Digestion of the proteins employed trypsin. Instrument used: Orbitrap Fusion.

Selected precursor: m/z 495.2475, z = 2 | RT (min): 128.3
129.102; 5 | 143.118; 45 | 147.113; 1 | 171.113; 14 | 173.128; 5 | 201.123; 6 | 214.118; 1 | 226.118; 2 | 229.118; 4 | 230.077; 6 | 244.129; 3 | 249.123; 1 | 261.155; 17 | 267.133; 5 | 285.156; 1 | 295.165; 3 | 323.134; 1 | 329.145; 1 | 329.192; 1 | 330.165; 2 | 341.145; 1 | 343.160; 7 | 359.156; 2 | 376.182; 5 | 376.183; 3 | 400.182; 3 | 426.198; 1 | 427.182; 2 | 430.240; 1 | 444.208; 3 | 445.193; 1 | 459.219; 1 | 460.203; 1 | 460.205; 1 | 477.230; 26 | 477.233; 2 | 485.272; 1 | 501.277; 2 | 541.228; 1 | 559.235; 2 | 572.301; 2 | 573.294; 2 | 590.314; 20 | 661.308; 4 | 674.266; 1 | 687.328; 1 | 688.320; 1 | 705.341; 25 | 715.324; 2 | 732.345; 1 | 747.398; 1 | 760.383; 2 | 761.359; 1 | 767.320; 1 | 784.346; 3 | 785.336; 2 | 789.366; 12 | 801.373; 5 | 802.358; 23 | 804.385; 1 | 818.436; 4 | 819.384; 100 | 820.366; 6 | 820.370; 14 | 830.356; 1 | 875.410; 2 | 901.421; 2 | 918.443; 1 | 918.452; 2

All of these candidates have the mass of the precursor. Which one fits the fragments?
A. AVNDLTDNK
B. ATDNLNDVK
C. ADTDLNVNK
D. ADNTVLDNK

The answer is A.

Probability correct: 99%
Peak assignments:
129.102,y1-H2O
143.118,a2
147.113,y1
171.113,b2
201.123,int(DL-CO)
214.118,int(VN)
229.118,int(DL)
230.077,int(ND)
244.129,y2-NH3
261.155,y2
285.156,b3
329.145,int(VND)
330.165,int(DLT)
343.160,int(NDL)
359.156,y3-NH3
376.183,y3
400.182,b4
444.208,int(NDLT)
445.193,int(DLTD)
459.219,y4-H2O
460.205,y4-NH3
477.230,y4
572.301,y5-H2O
590.314,y5
687.328,y6-H2O
688.320,y6-NH3
705.341,y6
801.373,y7-H2O
802.358,y7-NH3
819.384,y7
901.421,y8-NH3
918.452,y8